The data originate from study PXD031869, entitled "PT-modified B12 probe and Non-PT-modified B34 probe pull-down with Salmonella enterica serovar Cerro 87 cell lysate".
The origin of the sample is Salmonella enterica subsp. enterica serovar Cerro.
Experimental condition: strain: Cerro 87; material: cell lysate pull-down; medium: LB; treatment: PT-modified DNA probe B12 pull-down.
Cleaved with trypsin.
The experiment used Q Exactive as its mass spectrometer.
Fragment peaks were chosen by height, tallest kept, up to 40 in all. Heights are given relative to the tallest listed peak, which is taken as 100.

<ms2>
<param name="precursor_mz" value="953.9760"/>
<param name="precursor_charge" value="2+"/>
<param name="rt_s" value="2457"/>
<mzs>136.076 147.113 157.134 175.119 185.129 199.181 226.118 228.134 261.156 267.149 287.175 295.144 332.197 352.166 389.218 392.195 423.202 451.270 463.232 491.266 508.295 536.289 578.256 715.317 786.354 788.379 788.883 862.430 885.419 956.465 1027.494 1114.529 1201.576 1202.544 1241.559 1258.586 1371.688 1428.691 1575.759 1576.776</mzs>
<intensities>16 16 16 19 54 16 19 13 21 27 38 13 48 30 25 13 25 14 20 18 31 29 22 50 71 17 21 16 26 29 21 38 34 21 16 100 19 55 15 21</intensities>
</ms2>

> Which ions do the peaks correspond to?
147.113 -> y(1)+ +K; 261.156 -> y(2)+ +N; 392.195 -> y(3)+ +M; 463.232 -> y(4)+ +A; 578.256 -> y(5)+ +D; 715.317 -> y(6)+ +H; 786.354 -> y(7)+ +A; 885.419 -> y(8)+ +V; 956.465 -> y(9)+ +A; 1027.494 -> y(10)+ +A; 1114.529 -> y(11)+ +S; 1201.576 -> y(12)+ +S; 1258.586 -> y(13)+ +G; 1371.688 -> y(14)+ +L; 1428.691 -> y(15)+ +G; 1575.759 -> y(16)+ +F; 788.379 -> y(16)++; 185.129 -> b(2)+ +IA; 332.197 -> b(3)+ +F; 536.289 -> b(5)+ +FG; 1241.559 -> y(13)-NH3+; 157.134 -> a(2)+; 508.295 -> a(5)+; 228.134 -> GLG internal; 267.149 -> FF-CO internal; 295.144 -> FF internal; 352.166 -> FFG internal; 423.202 -> AFFG internal; 788.883 -> y(16)++ M+1

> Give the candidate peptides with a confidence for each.
IAFFGLGSSAAVAHDAMNK
Conf.: 0.99

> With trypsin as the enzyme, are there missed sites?
No missed sites.